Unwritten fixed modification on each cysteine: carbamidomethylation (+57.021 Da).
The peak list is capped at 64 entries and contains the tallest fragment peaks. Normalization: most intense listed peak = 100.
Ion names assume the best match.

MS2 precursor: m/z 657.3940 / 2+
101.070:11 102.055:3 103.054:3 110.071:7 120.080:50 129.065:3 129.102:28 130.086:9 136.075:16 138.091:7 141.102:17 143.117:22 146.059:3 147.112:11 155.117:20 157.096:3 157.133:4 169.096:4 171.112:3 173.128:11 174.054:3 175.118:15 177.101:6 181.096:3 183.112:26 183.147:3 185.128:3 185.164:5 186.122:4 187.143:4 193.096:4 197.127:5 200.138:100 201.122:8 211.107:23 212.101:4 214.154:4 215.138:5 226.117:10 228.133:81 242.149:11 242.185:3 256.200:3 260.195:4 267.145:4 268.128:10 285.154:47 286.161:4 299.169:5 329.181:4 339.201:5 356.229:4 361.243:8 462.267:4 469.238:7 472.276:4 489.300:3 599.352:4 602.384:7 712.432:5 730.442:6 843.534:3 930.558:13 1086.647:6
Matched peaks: 147.112 -> y(1); 260.195 -> y(2); 361.243 -> y(3); 489.300 -> y(4); 602.384 -> y(5); 730.442 -> y(6); 843.534 -> y(7); 930.558 -> y(8); 1086.647 -> y(10); 228.133 -> b(2); 285.154 -> b(3); 129.102 -> y(1)-H2O; 130.086 -> y(1)-NH3; 242.185 -> y(2)-H2O; 472.276 -> y(4)-NH3; 712.432 -> y(6)-H2O; 211.107 -> b(2)-NH3; 267.145 -> b(3)-H2O; 268.128 -> b(3)-NH3; 200.138 -> a(2); 143.117 -> int. LG-CO; 157.096 -> int. GV; 171.112 -> int. LG; 173.128 -> int. SI-CO; 183.112 -> int. SI-H2O; 187.143 -> int. TL-CO; 197.127 -> int. TL-H2O; 201.122 -> int. SI; 214.154 -> int. IQ-CO; 215.138 -> int. TL; 242.149 -> int. IQ; 329.181 -> int. SIQ; 101.070 -> immonium Q
Interpretation: NLGVSIQLQTLK (confidence 99%)
Matched intensity: 68%; Cleavages seen: 10 of 11; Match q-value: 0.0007; Precursor neutral mass: 1312.773 Da; Order not shown by the fragments: N1-L2

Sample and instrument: Recorded for this sample: genotype: wild type. Proteolysis was carried out with trypsin. The method of fragmentation was HCD.